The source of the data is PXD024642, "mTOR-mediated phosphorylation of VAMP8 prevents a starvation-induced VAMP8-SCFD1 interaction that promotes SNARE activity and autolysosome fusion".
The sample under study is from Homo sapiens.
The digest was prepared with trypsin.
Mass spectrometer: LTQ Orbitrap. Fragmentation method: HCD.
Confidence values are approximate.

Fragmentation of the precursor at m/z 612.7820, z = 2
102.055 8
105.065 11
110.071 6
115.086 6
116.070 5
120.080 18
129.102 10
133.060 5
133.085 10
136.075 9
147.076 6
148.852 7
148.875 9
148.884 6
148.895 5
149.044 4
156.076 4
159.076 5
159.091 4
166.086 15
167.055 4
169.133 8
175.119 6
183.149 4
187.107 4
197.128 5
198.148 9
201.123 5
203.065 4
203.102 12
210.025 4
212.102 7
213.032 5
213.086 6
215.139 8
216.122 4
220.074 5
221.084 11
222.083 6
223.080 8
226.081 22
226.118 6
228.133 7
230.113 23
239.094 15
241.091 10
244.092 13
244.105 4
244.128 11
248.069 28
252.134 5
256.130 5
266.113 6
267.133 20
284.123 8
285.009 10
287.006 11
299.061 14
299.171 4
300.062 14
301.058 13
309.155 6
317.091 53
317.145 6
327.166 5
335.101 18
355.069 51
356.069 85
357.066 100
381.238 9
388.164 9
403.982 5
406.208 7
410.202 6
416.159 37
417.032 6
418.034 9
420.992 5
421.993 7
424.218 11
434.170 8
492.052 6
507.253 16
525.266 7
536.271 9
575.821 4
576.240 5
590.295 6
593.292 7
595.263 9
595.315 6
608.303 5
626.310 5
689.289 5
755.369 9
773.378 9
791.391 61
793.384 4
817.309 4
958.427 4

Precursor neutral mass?
1223.549 Da = 2 × (m/z − 1.00728).

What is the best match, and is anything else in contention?
* SC[+57.0215]SVPTGPATTF (confidence 99%)

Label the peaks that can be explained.
166.09 [y_1]; 267.13 [y_2]; 536.27 [y_5]; 593.29 [y_6]; 791.39 [y_8]; 248.07 [b_2]; 335.10 [b_3]; 434.17 [b_4]; 689.29 [b_7]; 958.43 [b_10]; 773.38 [y_8-H2O]; 317.09 [b_3-H2O]; 416.16 [b_4-H2O]; 220.07 [a_2]; 226.12 [internal GPA]; 256.13 [internal PTG]; 327.17 [internal TGPA]; 424.22 [internal PTGPA]; 525.27 [internal PTGPAT]; 120.08 [Imm-F]

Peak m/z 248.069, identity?
m/z 248.069 = b_2; the first 2 residues (SC), charge 1+.